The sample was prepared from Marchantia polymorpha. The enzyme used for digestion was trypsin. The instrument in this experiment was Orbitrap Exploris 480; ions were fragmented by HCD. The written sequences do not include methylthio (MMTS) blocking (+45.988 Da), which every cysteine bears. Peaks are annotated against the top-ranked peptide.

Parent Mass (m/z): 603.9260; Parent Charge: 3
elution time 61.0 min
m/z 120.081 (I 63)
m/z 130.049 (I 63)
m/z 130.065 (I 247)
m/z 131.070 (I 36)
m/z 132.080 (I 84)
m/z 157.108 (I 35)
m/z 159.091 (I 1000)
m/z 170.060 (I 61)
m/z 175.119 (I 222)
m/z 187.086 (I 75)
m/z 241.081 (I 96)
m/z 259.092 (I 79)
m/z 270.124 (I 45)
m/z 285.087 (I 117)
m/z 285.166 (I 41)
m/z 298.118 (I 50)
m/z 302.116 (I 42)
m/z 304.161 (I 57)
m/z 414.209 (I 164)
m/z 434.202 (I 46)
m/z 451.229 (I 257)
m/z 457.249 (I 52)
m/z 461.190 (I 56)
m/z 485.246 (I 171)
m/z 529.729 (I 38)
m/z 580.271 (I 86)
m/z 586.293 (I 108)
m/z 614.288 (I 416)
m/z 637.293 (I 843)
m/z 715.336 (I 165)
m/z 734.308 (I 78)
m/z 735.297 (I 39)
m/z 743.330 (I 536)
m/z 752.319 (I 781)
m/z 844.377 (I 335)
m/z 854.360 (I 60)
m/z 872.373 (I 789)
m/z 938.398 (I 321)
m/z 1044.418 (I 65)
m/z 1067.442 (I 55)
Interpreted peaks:
| m/z | ion |
|---|---|
| 120.081 | imm F |
| 157.108 | y1-H2O |
| 159.091 | imm W |
| 175.119 | y1 |
| 241.081 | int(EE-H2O) |
| 259.092 | int(EE) |
| 285.166 | b2 |
| 304.161 | y2 |
| 414.209 | b3 |
| 434.202 | y3-NH3 |
| 451.229 | y3 |
| 457.249 | a4 |
| 461.190 | y7-NH3 2+ |
| 485.246 | b4 |
| 529.729 | b8 2+ |
| 580.271 | y4 |
| 586.293 | a5 |
| 614.288 | b5 |
| 637.293 | y5 |
| 715.336 | a6 |
| 734.308 | y6-H2O |
| 735.297 | y6-NH3 |
| 743.330 | b6 |
| 752.319 | y6 |
| 844.377 | a7 |
| 854.360 | b7-H2O |
| 872.373 | b7 |
| 938.398 | y7 |
| 1067.442 | y8 |
What it could be:
1. RQEAEEEWDGEFER, very high, 99%
Formula: C76H108N22O30; Calculated mass: 1808.7602 Da; Bond coverage: 12 of 13; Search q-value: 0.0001; Source protein: LysM domain-containing protein (AXG93_4448s1050, A0A176VD03); Residues: 1007-1020; Precursor neutral mass: 1808.756 Da